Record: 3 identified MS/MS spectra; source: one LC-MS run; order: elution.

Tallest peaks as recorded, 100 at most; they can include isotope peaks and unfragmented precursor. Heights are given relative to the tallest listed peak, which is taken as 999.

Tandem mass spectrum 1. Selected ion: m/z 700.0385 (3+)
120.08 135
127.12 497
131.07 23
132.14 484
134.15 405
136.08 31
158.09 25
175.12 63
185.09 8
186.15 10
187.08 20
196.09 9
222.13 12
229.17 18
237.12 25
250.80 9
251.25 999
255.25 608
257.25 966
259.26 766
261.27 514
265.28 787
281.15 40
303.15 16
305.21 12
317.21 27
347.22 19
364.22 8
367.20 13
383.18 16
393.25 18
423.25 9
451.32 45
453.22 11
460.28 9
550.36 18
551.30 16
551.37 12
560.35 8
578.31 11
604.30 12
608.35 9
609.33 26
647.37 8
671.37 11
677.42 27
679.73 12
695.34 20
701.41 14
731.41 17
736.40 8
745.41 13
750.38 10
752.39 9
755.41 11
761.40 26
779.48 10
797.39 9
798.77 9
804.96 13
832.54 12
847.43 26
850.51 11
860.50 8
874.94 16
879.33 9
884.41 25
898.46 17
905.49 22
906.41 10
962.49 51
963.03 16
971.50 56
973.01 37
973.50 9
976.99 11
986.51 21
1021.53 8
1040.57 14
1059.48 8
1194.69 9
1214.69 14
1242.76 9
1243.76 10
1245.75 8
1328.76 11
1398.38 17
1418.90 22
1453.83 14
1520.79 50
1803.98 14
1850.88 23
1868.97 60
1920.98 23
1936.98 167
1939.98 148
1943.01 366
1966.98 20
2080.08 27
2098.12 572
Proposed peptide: (tmtpro)-TGDK(tmtpro)GFSSTFTGER
Estimated confidence: 90%
Competing matches: n/a
Matched peaks: 120.08 is F immonium; 127.12 is reporter; 132.14 is reporter; 134.15 is reporter; 175.12 is y1; 305.21 is intact tag; 578.31 is b3; 736.40 is b9-H2O²⁺; 745.41 is b9²⁺; 752.39 is y11-NH3²⁺; 884.41 is y8; 962.49 is b13²⁺; 1214.69 is b6; 1520.79 is y11

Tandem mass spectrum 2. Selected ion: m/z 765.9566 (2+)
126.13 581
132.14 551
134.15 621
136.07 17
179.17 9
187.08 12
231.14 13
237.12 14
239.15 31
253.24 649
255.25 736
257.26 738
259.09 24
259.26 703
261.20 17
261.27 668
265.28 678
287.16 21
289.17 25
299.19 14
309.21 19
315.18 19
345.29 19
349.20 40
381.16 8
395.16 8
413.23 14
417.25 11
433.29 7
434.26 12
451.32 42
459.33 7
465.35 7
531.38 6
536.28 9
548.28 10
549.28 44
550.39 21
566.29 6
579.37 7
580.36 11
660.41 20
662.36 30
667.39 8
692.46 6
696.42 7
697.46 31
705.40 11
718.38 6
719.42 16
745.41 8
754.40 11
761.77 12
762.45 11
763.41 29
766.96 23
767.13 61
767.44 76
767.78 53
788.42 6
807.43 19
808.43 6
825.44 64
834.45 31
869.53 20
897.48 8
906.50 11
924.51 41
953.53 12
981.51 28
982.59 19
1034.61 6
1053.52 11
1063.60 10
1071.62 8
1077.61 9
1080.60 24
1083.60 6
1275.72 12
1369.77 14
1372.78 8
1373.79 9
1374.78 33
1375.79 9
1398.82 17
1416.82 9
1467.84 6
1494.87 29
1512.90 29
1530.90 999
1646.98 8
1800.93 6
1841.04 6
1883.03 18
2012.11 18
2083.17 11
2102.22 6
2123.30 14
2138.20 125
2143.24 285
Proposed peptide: (tmtpro)-EDLTAFVK(tmtpro)
Estimated confidence: 90%
Competing matches: n/a
Matched peaks: 126.13 is reporter; 132.14 is reporter; 134.15 is reporter; 434.26 is b1; 451.32 is y1; 549.28 is b2; 550.39 is y2; 662.36 is b3; 697.46 is y3; 745.41 is b4-H2O; 763.41 is b4; 834.45 is b5; 869.53 is y5; 981.51 is b6; 1080.60 is b7; 1530.90 is prec

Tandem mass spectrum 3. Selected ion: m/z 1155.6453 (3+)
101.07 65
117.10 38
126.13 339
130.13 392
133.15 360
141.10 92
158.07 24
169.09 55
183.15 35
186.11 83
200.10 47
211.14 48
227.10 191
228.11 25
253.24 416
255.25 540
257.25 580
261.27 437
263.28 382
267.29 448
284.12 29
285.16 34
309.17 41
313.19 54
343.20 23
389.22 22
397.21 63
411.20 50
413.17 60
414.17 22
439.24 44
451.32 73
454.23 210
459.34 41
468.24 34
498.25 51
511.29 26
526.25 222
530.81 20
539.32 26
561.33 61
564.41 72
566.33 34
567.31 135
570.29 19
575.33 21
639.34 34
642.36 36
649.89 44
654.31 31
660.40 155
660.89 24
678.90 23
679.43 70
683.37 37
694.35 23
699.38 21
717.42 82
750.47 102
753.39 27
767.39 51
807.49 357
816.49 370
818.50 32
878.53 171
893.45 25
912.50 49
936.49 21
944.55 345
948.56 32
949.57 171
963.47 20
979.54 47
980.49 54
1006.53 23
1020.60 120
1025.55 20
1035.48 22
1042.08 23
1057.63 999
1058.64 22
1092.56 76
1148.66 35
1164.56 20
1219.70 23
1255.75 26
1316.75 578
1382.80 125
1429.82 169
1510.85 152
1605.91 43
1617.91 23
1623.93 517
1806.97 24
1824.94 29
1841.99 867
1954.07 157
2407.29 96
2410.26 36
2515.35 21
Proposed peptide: (tmtpro)-AGQVGVQLPEVQLPEGELPAQAAAGADLK(tmtpro)
Estimated confidence: 99%
Competing matches: n/a
Matched peaks: 126.13 is reporter; 130.13 is reporter; 133.15 is reporter; 200.10 is internal AQ; 227.10 is internal PE; 284.12 is internal PEG; 285.16 is internal GQV; 397.21 is internal LPEG; 413.17 is internal PEGE; 414.17 is internal PEGE 13C; 451.32 is y1; 454.23 is internal PEVQ; 468.24 is internal QLPE; 526.25 is internal PEGEL; 561.33 is b3; 564.41 is y2; 660.40 is b4; 679.43 is y3; 717.42 is b5; 750.47 is y4; 807.49 is y5; 816.49 is b6; 878.53 is y6; 912.50 is y16-H2O²⁺; 944.55 is b7; 949.57 is y7; 1020.60 is y8; 1042.08 is y18²⁺; 1057.63 is b8; 1058.64 is b8 13C; 1148.66 is y9; 1219.70 is y10; 1316.75 is y11; 1382.80 is b11; 1429.82 is y12; 1510.85 is b12; 1605.91 is b13-H2O; 1623.93 is b13; 1824.94 is y16-NH3; 1841.99 is y16

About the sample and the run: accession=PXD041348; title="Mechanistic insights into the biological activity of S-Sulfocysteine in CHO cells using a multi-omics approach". Species of origin: Cricetulus griseus. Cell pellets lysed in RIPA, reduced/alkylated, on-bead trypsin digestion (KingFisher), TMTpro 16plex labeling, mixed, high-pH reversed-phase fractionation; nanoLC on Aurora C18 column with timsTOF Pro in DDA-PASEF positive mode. Conditions of this sample: run type: fraction series; strain: CHO-K1 GS; material: cells; extract: tryptic peptides, high pH reversed-phase fraction; fraction: fraction 3. Enzymatic digestion was performed using trypsin. MS/MS acquired on timsTOF Pro.